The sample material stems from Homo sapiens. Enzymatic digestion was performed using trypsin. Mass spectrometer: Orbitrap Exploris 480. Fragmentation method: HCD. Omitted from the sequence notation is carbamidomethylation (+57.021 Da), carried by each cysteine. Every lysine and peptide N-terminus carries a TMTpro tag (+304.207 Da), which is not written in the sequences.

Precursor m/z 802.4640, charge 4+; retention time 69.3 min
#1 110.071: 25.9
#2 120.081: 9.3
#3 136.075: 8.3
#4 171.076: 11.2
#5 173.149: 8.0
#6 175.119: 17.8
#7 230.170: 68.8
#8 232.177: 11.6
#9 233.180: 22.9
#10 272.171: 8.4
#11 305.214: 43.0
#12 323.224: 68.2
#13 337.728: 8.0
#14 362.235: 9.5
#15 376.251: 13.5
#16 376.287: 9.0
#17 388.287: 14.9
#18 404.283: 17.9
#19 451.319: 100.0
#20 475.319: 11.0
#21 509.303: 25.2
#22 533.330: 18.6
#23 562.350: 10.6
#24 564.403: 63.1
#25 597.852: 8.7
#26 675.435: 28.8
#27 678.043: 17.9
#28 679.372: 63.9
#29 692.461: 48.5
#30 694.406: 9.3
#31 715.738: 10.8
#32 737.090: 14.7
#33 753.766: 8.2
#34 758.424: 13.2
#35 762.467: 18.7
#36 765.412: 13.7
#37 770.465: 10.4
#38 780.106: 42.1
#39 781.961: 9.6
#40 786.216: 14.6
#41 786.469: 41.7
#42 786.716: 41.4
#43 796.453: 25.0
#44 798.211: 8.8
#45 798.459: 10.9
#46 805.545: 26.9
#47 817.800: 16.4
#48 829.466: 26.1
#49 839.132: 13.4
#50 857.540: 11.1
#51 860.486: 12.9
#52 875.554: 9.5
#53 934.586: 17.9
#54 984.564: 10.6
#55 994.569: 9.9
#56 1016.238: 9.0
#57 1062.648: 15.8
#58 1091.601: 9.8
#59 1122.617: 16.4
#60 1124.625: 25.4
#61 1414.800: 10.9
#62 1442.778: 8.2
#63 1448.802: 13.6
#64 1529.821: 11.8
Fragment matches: nothing assigned
Best match: no reliable match
Neutral mass: 3205.827 Da